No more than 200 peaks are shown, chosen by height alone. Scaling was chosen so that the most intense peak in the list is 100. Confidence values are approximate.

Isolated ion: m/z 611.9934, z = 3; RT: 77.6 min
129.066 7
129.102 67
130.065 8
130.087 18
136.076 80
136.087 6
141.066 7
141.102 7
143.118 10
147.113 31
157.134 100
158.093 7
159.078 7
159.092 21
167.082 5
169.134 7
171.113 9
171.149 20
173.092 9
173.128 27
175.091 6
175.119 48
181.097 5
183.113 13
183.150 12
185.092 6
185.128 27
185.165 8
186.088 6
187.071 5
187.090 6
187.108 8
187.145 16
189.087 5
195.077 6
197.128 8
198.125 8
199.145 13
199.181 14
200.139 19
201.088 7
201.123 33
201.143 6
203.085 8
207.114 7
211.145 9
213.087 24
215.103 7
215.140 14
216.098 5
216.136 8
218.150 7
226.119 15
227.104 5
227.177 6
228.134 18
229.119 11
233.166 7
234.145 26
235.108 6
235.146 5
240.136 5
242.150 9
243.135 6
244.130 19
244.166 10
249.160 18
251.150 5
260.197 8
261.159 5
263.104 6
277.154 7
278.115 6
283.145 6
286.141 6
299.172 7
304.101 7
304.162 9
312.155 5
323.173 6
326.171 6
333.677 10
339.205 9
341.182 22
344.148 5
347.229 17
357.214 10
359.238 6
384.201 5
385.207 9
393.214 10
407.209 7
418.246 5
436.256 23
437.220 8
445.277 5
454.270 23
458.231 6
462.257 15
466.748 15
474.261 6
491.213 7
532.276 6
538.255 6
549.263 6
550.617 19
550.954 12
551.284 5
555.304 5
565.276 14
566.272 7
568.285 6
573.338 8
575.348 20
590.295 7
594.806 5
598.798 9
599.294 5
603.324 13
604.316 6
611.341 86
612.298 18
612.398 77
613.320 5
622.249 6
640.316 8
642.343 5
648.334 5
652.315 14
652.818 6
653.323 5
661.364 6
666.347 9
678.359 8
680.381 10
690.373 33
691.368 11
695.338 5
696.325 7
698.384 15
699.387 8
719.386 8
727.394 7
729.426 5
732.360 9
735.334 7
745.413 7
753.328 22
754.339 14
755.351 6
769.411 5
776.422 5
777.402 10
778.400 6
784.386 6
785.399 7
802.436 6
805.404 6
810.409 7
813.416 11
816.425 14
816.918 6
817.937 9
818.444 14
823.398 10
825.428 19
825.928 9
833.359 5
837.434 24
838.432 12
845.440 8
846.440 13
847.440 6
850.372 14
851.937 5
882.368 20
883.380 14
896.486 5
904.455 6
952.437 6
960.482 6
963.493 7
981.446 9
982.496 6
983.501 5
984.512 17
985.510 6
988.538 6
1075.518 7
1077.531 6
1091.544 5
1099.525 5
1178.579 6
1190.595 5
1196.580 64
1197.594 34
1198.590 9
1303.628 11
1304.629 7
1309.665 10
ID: ALPDKLPDFFDIDISK, probability 0.99
PTMs: none
Elemental formula: C86H132N18O26
Calculated mass: 1832.9560 Da
Precursor error: +1.3 ppm
Bond coverage: 13 of 15
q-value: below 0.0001
Neutral mass: 1832.958 Da
What each peak is: 147.113 (y1), 234.145 (y2), 347.229 (y3), 462.257 (y4), 575.348 (y5), 690.373 (y6), 837.434 (y7), 984.512 (y8), 1099.525 (y9), 1196.580 (y10), 598.798 (y10++), 1309.665 (y11), 719.386 (y12++), 825.428 (y14++), 550.617 (y14+++), 185.128 (b2), 129.102 (y1-H2O), 130.087 (y1-NH3), 216.136 (y2-H2O), 1178.579 (y10-H2O), 590.295 (y10-NH3++), 816.425 (y14-H2O++), 678.359 (b12-NH3++), 157.134 (a2), 326.171 (int(LPD)), 341.182 (int(PDK)), 344.148 (int(DID)), 357.214 (int(DKL)), 454.270 (int(LPDK)), 491.213 (int(FDID)), 622.249 (int(PDFFD)), 666.347 (int(PDKLPD)), 735.334 (int(PDFFDI)), 550.954 (y14+++ iso1), 551.284 (y14+++ iso2), 599.294 (y10++ iso1), 825.928 (y14++ iso1), 838.432 (y7 iso1), 985.510 (y8 iso1), 1197.594 (y10 iso1), 1198.590 (y10 iso2)

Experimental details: Derived from Maribacter sp. MAR_2009_72. The sample: strain: MAR_2009_72 (DSM 29384); material: cells; medium: HaHa_100V with 0.3 g/L casamino acids; treatment: galactose; dose: 2 g/L; time: harvest at OD600 0.25. Digested with trypsin. Spectra were acquired by HCD fragmentation; the instrument was Q Exactive HF.